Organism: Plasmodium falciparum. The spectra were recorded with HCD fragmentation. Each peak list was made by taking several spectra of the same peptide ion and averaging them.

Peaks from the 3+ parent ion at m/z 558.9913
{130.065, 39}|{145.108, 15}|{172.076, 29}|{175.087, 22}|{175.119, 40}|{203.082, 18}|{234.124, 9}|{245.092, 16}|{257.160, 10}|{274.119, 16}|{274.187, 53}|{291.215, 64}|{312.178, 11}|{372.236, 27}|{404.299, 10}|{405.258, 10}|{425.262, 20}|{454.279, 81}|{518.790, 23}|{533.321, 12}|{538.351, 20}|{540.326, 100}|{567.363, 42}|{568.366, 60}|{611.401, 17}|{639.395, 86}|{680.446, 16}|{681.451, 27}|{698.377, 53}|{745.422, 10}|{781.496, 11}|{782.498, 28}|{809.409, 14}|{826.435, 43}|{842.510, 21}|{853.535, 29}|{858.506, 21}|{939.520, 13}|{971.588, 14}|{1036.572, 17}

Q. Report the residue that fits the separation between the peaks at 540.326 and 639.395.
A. The interval measures 99.069 and matches valine (V), residue mass 99.068.

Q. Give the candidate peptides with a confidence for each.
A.
#1 (itraq4)-VQPAVPLQC(cam)LLHR (confidence 99%)

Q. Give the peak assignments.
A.
ion	m/z
b4	540.33
b5	639.40
y5	698.38
y6	826.44
y1	175.12
b2	372.24
y8 2+	518.79
y4	538.35
y3	425.26
y8	1036.57
a5	611.40
intact tag	145.11
y6-NH3	809.41
y7	939.52
y2	312.18

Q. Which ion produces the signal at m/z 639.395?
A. Ion: b5. m/z: 639.395. Corresponds to the first 5 residues (VQPAV), charge 1+.

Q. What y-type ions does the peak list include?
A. y1, y2, y3, y4, y5, y6, y7 and y8.

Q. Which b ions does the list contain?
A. b2, b4 and b5.